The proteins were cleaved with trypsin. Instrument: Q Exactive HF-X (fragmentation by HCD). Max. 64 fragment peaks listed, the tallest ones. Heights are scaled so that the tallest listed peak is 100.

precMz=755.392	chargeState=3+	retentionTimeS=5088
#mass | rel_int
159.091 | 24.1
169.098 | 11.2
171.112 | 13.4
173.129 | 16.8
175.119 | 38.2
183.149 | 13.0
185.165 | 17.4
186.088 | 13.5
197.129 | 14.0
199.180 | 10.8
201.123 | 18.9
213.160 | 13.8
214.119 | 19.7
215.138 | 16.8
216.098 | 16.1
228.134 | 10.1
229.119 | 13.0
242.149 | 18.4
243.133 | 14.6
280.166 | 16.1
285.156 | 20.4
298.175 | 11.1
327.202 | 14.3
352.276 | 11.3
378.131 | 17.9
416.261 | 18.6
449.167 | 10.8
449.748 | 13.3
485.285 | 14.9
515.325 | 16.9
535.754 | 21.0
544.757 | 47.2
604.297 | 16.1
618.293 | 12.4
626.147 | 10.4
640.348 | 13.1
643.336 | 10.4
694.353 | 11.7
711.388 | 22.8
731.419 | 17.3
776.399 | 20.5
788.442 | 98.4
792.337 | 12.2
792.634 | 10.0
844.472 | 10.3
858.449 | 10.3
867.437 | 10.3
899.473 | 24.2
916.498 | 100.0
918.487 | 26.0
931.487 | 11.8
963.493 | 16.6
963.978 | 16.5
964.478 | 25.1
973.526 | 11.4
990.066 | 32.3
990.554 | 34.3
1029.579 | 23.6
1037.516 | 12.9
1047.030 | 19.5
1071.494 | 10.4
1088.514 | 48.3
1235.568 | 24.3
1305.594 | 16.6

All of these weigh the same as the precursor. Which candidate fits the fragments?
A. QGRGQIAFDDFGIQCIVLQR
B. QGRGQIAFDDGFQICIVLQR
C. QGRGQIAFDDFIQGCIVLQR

Result: C, QGRGQIAFDDFIQGCIVLQR.

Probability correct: 99%
What each peak is:
175.119: y1
185.165: IV-CO internal
186.088: b2
213.160: IV internal
242.149: QI internal
378.131: FDD internal
416.261: y3
449.167: AFDD internal
515.325: y4
535.754: b10-H2O²⁺
544.757: b10²⁺
618.293: b11²⁺
640.348: b6
694.353: b7-NH3
711.388: b7
731.419: y6
788.442: y7
858.449: b8
899.473: y8-NH3
916.498: y8
1029.579: y9
1071.494: b10-NH3
1088.514: b10
1235.568: b11